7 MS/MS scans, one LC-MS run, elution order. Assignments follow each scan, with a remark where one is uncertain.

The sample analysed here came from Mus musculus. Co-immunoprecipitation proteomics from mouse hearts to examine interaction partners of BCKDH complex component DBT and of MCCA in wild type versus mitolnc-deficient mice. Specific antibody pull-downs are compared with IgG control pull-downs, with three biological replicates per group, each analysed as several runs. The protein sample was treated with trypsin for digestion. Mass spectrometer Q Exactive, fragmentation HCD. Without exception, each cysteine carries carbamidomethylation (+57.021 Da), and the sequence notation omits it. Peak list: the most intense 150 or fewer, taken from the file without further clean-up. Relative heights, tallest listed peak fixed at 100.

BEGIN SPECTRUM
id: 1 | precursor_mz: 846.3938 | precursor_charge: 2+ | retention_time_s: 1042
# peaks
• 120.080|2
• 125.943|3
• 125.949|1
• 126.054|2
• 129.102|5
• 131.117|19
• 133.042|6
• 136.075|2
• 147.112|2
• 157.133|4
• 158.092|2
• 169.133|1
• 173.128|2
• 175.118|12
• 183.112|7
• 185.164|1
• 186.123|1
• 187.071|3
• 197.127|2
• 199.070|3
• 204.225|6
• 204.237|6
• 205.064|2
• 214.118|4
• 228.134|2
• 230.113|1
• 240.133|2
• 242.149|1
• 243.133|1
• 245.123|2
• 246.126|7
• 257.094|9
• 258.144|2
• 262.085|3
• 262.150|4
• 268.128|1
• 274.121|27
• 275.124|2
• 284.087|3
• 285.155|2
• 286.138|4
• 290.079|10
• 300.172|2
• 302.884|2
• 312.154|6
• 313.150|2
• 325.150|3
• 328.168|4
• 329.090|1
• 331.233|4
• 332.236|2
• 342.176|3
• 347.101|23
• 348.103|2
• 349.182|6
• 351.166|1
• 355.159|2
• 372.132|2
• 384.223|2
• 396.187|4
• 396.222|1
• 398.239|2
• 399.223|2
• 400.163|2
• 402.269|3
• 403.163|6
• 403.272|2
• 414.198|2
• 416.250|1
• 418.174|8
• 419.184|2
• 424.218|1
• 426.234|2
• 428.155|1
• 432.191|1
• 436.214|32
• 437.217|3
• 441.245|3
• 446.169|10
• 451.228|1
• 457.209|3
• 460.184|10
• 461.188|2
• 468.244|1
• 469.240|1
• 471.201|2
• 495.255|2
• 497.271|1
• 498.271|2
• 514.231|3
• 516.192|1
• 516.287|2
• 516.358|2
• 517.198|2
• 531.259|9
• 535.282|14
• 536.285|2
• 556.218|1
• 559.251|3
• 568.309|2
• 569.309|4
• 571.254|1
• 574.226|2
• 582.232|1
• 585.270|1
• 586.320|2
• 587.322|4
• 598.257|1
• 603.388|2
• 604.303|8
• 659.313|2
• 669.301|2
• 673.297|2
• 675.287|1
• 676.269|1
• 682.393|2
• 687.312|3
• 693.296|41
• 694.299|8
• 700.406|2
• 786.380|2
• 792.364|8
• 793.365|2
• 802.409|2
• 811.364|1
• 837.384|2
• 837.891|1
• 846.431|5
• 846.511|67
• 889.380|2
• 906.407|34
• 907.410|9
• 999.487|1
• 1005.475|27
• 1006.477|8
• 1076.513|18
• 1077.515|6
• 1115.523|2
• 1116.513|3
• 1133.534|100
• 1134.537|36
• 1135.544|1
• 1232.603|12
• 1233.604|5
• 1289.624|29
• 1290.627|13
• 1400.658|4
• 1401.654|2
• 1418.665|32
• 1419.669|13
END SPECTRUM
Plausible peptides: {"LCEGVGS(-h2o)VNVCVSSSR": 0.85}
Theoretical neutral mass: 1690.7767 Da
Share of listed intensity explained: 53%
Observed mass: 1690.773 Da
Peak assignments:
immonium C(cam)	133.042
y1-NH3	158.092
y1	175.118
internal-VN-CO	186.123
internal-EG	187.071
internal-VN	214.118
y2-NH3	245.123
a2	246.126
internal-CE-CO	262.085
y2	262.150
internal-EGV-H2O	268.128
b2	274.121
b2 isotope	275.124
internal-EGV	286.138
internal-CE	290.079
internal-CEG-H2O	329.090
internal-CEG	347.101
internal-CEG isotope	348.103
y3	349.182
b3	403.163
y4-NH3	419.184
a4	432.191
y4	436.214
y4 isotope	437.217
internal-CEGV	446.169
b4	460.184
b4 isotope	461.188
a5	531.259
y5	535.282
y5 isotope	536.285
b5	559.251
b6-H2O	598.257
p-H2O(2+)	837.384
p-H2O(2+) isotope	837.891
y10	1076.513
y10 isotope	1077.515
y11-H2O	1115.523
y11-NH3	1116.513
y11	1133.534
y11 isotope	1134.537
y11 2nd isotope	1135.544
y12	1232.603
y12 isotope	1233.604
y13	1289.624
y13 isotope	1290.627
y14-H2O	1400.658
y14-H2O isotope	1401.654
y14	1418.665
y14 isotope	1419.669

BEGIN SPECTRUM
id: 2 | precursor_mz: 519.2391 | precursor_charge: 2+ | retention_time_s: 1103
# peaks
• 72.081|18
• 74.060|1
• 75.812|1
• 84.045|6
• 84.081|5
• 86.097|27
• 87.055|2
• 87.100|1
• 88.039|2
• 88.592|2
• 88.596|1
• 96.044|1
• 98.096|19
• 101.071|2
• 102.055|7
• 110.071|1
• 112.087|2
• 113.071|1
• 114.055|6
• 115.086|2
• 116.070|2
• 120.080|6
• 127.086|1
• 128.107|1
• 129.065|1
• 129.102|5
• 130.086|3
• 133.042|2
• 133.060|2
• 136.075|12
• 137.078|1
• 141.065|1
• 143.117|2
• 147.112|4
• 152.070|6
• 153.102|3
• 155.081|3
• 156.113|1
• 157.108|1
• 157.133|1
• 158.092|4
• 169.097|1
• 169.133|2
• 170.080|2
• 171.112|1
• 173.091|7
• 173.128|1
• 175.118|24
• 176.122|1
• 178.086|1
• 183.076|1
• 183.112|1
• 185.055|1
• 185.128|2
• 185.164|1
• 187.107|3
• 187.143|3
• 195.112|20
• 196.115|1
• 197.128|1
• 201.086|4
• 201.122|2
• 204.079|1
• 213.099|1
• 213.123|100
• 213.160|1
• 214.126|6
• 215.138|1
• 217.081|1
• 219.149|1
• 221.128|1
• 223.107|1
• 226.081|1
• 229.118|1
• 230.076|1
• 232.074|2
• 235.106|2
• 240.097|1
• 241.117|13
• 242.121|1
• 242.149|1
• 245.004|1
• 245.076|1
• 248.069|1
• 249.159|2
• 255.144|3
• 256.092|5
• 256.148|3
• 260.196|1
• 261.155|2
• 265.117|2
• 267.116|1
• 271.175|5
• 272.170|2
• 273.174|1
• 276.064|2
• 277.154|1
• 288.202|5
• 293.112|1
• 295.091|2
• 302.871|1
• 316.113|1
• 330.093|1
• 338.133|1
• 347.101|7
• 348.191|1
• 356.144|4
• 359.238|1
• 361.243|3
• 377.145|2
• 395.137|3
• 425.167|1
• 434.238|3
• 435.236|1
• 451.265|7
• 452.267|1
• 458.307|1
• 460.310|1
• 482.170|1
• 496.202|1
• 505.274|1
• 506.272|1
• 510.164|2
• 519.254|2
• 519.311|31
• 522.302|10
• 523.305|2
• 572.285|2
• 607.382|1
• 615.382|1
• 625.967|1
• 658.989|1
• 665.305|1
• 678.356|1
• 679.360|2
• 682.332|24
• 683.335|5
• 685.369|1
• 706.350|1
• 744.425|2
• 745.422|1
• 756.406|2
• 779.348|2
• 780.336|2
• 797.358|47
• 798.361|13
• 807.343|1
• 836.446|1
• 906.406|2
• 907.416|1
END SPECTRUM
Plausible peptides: {"(+26)-DVDCAYLR": 0.70}
Observed mass: 1036.464 Da
Peak assignments:
immonium V	72.081
immonium L/I	86.097
immonium L/I isotope	87.100
immonium D	88.039
immonium R-NH3	112.087
a1	114.055
immonium C(cam)	133.042
immonium Y	136.075
immonium Y isotope	137.078
y1-H2O	157.108
y1-NH3	158.092
y1	175.118
y1 isotope	176.122
internal-CA-CO	204.079
a2	213.123
a2 isotope	214.126
b2-H2O	223.107
internal-CA	232.074
internal-AY	235.106
b2	241.117
b2 isotope	242.121
internal-DC-CO	248.069
internal-YL-CO	249.159
y2-NH3	271.175
internal-DC	276.064
internal-YL	277.154
y2	288.202
b3-H2O	338.133
internal-DCA	347.101
internal-AYL	348.191
b3	356.144
internal-CAY	395.137
y3-NH3	434.238
y3	451.265
y3 isotope	452.267
y4-NH3	505.274
internal-DCAY	510.164
y4	522.302
y4 isotope	523.305
y5-NH3	665.305
y5	682.332
y5 isotope	683.335
y6-H2O	779.348
y6-NH3	780.336
y6	797.358
y6 isotope	798.361

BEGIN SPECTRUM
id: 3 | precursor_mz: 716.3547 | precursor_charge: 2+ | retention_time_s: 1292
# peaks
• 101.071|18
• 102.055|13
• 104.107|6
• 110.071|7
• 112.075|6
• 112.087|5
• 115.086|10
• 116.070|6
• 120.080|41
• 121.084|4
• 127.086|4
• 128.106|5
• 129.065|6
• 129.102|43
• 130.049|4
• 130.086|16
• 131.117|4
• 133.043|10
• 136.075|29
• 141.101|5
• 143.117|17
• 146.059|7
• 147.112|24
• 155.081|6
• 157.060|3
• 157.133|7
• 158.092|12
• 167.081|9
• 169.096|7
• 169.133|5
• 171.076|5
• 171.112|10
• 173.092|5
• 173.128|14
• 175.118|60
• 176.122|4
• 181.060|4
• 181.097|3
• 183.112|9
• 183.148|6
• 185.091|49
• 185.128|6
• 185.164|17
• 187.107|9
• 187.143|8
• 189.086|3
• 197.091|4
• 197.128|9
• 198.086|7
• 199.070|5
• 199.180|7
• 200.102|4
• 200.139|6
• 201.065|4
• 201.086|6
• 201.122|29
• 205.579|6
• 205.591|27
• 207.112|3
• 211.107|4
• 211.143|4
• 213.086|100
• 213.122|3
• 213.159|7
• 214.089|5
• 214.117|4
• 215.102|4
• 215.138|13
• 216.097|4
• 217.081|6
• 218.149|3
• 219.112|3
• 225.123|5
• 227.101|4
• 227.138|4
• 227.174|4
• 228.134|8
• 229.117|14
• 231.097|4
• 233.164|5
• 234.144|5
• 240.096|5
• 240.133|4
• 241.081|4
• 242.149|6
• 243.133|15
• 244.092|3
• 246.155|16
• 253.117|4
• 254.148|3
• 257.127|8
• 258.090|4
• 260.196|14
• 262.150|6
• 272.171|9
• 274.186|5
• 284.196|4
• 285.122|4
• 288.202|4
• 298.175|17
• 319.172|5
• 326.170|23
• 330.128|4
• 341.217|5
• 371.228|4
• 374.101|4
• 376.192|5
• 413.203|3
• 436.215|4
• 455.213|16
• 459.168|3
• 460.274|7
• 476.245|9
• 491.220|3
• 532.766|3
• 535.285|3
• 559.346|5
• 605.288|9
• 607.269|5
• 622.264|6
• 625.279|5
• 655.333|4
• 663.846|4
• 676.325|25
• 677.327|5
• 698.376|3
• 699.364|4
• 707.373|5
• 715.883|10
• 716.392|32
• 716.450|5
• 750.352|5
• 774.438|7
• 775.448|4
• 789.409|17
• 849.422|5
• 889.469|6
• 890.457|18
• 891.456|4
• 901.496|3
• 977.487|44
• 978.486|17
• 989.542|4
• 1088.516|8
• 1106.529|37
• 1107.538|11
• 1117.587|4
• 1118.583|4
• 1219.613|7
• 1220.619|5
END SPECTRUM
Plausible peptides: {"(+26)-DALESTLAETEAR": 0.85}
Theoretical neutral mass: 1430.6889 Da
Share of listed intensity explained: 37%
Observed mass: 1430.695 Da
Peak assignments:
immonium E	102.055
immonium R-NH3	112.087
y1-NH3	158.092
y1	175.118
y1 isotope	176.122
a2	185.091
b2	213.086
b2 isotope	214.089
y2	246.155
a3	298.175
b3	326.170
b4	455.213
y4	476.245
y5	605.288
b6-H2O	625.279
y6	676.325
y6 isotope	677.327
y7	789.409
y8	890.457
y8 isotope	891.456
y9	977.487
y9 isotope	978.486
y10-H2O	1088.516
y10	1106.529
y10 isotope	1107.538
y11	1219.613
y11 isotope	1220.619

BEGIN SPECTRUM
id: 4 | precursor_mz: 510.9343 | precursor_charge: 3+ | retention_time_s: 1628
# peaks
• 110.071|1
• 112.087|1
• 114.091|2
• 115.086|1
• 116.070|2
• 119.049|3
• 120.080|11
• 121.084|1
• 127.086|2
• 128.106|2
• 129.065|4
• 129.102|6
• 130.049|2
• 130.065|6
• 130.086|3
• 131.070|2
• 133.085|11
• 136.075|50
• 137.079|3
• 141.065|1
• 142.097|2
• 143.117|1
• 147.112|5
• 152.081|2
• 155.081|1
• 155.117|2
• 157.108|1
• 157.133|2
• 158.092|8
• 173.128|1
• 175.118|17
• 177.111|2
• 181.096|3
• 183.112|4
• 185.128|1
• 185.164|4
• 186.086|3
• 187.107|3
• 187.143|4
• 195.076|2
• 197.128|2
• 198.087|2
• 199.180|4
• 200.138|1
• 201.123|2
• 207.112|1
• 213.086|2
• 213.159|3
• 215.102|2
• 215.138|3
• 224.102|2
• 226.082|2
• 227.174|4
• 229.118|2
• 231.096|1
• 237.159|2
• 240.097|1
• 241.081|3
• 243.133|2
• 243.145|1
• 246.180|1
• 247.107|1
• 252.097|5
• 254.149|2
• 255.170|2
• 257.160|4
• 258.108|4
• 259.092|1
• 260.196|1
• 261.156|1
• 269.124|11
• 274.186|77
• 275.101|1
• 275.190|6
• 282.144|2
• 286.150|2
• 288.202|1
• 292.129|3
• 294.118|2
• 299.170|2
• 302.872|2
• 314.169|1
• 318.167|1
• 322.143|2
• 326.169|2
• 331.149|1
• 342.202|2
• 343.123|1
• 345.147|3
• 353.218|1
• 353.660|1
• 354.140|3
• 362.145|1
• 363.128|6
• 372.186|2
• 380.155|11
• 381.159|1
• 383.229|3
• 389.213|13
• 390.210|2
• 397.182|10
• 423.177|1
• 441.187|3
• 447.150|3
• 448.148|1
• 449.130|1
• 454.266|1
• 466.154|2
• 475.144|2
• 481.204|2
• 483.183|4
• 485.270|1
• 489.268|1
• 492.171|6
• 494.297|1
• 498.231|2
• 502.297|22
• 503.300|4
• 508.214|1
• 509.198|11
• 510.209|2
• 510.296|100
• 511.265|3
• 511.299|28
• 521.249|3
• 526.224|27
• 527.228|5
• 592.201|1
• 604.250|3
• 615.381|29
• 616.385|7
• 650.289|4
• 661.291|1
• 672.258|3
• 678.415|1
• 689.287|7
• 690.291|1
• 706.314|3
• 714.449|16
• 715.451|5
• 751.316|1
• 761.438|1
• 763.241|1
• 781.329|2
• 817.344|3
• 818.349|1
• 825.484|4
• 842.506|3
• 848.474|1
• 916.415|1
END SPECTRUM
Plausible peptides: {"(+26)-QNQEYQVLLDVR": 0.90}
Theoretical neutral mass: 1529.7838 Da
Share of listed intensity explained: 54%
Observed mass: 1529.781 Da
Peak assignments:
immonium R-NH3	112.087
a1	127.086
immonium Y	136.075
immonium Y isotope	137.079
b1	155.081
y1-H2O	157.108
y1-NH3	158.092
y1	175.118
internal-VL-CO	185.164
internal-DV-CO	187.107
internal-LL-CO	199.180
internal-LD-CO	201.123
internal-VL	213.159
internal-DV	215.102
internal-LL	227.174
internal-LD	229.118
internal-QE-H2O	240.097
b2-NH3	252.097
y2-NH3	257.160
internal-QE	258.108
b2	269.124
y2	274.186
y2 isotope	275.190
internal-YQ	292.129
internal-LLD	342.202
y3-NH3	372.186
b3-NH3	380.155
b3-NH3 isotope	381.159
y3	389.213
b3	397.182
y4-NH3	485.270
a4	498.231
y4	502.297
y4 isotope	503.300
b4-H2O	508.214
b4-NH3	509.198
b4	526.224
b4 isotope	527.228
y5	615.381
y5 isotope	616.385
a5	661.291
b5-NH3	672.258
b5	689.287
b5 isotope	690.291
y6	714.449
y6 isotope	715.451
b6	817.344
b6 isotope	818.349
y7-NH3	825.484
y7	842.506
b7	916.415

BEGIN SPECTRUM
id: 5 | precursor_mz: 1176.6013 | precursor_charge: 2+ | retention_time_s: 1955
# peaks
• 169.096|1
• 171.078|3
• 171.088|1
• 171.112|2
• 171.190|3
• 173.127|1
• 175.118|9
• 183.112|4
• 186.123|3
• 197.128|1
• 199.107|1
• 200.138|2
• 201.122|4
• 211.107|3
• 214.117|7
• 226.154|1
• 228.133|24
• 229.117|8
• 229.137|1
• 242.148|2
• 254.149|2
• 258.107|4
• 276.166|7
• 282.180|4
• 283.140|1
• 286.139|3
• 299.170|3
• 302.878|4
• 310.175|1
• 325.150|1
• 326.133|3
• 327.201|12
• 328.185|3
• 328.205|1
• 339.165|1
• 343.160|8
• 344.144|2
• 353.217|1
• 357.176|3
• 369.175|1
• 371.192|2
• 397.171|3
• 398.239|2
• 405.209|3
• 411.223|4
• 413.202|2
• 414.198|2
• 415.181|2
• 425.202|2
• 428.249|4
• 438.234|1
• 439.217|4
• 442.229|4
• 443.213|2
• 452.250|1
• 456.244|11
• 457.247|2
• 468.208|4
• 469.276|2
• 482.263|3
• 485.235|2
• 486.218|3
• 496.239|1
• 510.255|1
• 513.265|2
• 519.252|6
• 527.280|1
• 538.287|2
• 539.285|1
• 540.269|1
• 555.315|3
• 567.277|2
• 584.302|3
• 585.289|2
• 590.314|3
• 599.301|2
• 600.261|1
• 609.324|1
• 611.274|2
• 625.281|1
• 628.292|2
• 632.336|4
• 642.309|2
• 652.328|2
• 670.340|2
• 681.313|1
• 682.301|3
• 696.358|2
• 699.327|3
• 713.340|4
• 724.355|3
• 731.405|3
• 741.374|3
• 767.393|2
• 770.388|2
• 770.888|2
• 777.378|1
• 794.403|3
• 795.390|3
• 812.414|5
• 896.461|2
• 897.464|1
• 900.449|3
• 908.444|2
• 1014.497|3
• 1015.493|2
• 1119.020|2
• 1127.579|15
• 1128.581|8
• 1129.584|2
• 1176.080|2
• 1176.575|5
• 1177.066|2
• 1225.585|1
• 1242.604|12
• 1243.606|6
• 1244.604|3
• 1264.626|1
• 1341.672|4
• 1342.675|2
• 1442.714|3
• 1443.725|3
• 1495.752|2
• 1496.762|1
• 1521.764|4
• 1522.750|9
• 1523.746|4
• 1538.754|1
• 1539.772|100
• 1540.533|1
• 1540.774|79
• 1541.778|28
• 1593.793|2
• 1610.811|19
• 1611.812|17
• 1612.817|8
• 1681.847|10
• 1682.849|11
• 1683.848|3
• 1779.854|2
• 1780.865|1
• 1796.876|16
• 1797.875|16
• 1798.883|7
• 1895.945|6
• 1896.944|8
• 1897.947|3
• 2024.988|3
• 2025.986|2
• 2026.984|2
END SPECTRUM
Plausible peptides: {"LNVEVDAAPPVDLN(deam)KILEDMR": 0.35}
Observed mass: 2351.188 Da
Peak assignments:
y1	175.118
a2	200.138
b2-NH3	211.107
b2	228.133
b2 isotope	229.137
b3-NH3	310.175
b3	327.201
b3 isotope	328.205
a4	428.249
b4-H2O	438.234
b4-NH3	439.217
b4	456.244
b4 isotope	457.247
b5-NH3	538.287
b5	555.315
b6-H2O	652.328
b6	670.340
b7-NH3	724.355
b7	741.374
b8-H2O	794.403
b8-NH3	795.390
b8	812.414
y17	1896.944
y17 isotope	1897.947

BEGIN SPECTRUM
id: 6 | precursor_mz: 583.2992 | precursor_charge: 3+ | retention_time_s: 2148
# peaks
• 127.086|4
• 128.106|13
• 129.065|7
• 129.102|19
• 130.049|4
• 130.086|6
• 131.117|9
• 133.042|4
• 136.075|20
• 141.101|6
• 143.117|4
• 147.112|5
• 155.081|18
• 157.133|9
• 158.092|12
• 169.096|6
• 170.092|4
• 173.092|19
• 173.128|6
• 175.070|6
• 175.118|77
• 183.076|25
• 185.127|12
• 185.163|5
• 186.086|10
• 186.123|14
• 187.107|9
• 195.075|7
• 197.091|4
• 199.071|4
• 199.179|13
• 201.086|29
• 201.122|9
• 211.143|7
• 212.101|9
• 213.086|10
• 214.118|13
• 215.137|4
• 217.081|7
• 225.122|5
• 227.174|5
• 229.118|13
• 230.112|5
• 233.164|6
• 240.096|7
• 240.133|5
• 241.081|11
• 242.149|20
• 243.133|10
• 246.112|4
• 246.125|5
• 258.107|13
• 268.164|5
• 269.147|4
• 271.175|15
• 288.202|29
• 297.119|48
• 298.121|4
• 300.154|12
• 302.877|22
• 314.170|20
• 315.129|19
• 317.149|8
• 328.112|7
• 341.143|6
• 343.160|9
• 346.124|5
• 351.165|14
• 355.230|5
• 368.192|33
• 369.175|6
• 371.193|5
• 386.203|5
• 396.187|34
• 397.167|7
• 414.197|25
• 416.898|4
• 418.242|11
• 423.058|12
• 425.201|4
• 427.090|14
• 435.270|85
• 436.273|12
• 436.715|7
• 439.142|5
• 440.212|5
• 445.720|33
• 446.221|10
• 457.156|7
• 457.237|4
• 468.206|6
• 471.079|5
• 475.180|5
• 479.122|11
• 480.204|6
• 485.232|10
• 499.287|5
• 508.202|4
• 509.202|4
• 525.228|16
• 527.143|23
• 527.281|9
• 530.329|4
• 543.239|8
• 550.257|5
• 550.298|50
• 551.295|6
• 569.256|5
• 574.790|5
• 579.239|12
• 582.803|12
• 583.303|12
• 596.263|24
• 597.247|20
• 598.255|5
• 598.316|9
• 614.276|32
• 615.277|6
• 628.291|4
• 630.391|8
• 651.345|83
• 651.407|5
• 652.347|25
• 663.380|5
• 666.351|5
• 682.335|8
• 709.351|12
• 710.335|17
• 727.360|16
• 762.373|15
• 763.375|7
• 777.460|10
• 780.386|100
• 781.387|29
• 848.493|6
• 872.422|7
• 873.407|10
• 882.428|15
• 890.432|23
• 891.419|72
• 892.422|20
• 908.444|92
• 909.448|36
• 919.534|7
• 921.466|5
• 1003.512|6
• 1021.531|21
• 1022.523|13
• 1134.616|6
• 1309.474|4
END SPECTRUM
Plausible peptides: {"EANVEALIQETDFLR": 0.99}
Theoretical neutral mass: 1746.8788 Da
Share of listed intensity explained: 69%
Observed mass: 1746.876 Da
Peak assignments:
internal-AL-CO	157.133
y1-NH3	158.092
a2	173.092
y1	175.118
b2-H2O	183.076
internal-AL	185.127
internal-AN	186.086
internal-NV-CO	186.123
internal-TD-H2O	199.071
internal-LI-CO	199.179
b2	201.086
internal-VE-CO	201.122
internal-NV	214.118
internal-TD	217.081
internal-LI	227.174
internal-VE	229.118
internal-QE-CO	230.112
internal-QE-H2O	240.096
internal-IQ	242.149
internal-QE	258.107
y2-NH3	271.175
y2	288.202
b3-H2O	297.119
b3-H2O isotope	298.121
internal-VEA	300.154
internal-EAL	314.170
b3	315.129
internal-ETD-H2O	328.112
internal-NVE	343.160
internal-ETD	346.124
internal-LIQ	355.230
internal-IQE	371.193
a4	386.203
b4-H2O	396.187
b4-NH3	397.167
b4	414.197
y3-NH3	418.242
y3	435.270
y3 isotope	436.273
y7-H2O(2+)	445.720
y7-H2O(2+) isotope	446.221
b5-H2O	525.228
b5	543.239
y4	550.298
p(3+)	583.303
b6-H2O	596.263
b6-NH3	597.247
b6-NH3 isotope	598.255
b6	614.276
b6 isotope	615.277
y5	651.345
y5 isotope	652.347
b7-H2O	709.351
b7-NH3	710.335
b7	727.360
y6-H2O	762.373
y6-H2O isotope	763.375
y6	780.386
y6 isotope	781.387
y7-H2O	890.432
y7-NH3	891.419
y7-NH3 isotope	892.422
y7	908.444
y7 isotope	909.448
y8-H2O	1003.512
y8	1021.531
y9	1134.616

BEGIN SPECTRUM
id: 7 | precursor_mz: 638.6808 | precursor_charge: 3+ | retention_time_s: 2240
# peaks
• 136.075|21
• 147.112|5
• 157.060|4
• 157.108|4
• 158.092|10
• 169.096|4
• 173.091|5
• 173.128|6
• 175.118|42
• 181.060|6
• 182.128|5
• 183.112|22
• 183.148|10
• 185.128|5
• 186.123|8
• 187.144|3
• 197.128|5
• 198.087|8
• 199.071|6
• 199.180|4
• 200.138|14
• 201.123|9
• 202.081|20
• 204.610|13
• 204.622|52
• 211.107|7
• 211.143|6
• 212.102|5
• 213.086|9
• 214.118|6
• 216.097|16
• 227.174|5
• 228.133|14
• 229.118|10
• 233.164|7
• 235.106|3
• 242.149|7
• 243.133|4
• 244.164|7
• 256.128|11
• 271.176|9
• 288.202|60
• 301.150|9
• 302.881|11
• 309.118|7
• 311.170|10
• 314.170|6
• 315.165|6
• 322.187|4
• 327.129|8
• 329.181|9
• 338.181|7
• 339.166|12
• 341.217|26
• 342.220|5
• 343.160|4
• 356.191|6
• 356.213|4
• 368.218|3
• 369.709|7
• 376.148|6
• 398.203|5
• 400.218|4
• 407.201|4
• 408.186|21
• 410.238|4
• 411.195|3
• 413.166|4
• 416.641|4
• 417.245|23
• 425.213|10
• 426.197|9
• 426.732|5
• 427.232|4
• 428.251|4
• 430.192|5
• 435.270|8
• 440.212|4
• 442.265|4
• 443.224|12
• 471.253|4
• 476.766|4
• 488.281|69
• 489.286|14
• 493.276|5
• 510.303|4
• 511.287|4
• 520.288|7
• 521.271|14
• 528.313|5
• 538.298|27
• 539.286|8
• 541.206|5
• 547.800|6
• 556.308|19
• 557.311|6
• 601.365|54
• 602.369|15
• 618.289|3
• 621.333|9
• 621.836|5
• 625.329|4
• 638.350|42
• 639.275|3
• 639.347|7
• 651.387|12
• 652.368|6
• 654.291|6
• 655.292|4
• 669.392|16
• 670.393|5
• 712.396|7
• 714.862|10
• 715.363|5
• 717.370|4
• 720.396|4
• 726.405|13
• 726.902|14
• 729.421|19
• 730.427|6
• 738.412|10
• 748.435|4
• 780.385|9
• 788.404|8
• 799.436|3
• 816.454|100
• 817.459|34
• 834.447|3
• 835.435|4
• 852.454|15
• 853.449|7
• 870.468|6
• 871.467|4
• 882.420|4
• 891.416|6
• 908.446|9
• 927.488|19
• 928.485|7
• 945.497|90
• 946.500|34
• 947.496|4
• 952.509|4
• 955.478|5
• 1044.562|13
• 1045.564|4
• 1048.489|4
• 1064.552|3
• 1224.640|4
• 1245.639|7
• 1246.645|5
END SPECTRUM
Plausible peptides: {"QVQSLISNVESQLAEIR": 0.99}
Theoretical neutral mass: 1913.0218 Da
Share of listed intensity explained: 66%
Observed mass: 1913.021 Da
Peak assignments:
y1-H2O	157.108
y1-NH3	158.092
internal-SL-CO	173.128
y1	175.118
internal-SL-H2O	183.112
internal-LA	185.128
internal-NV-CO	186.123
internal-QS-H2O	198.087
internal-LI-CO	199.180
a2	200.138
internal-SL	201.123
internal-SN	202.081
b2-NH3	211.107
internal-NV	214.118
internal-QS	216.097
internal-LI	227.174
b2	228.133
internal-VE	229.118
internal-QL	242.149
internal-EI	243.133
y2-NH3	271.176
y2	288.202
internal-SNV	301.150
internal-QSL-H2O	311.170
internal-LAE	314.170
internal-VQS	315.165
internal-QSL	329.181
b3-H2O	338.181
b3-NH3	339.166
internal-NVE	343.160
b3	356.191
y6-H2O(2+)	356.213
y3-NH3	400.218
y3	417.245
b4-H2O	425.213
b4-NH3	426.197
internal-VQSL	428.251
internal-SNVE	430.192
internal-QSLI	442.265
b4	443.224
y4-NH3	471.253
y4	488.281
y4 isotope	489.286
y14(3+)	520.288
a5	528.313
b5-H2O	538.298
b5-NH3	539.286
b5	556.308
b5 isotope	557.311
y5	601.365
y5 isotope	602.369
b6-H2O	651.387
b6-NH3	652.368
b6	669.392
b6 isotope	670.393
y6-NH3	712.396
y6	729.421
y6 isotope	730.427
b7-H2O	738.412
y7-NH3	799.436
y7	816.454
y7 isotope	817.459
y15-NH3(2+)	835.435
b8-H2O	852.454
b8	870.468
b8 isotope	871.467
y8-H2O	927.488
y8-H2O isotope	928.485
y8	945.497
y8 isotope	946.500
y8 2nd isotope	947.496
b9-NH3	952.509
y9	1044.562
y9 isotope	1045.564
y11	1245.639
y11 isotope	1246.645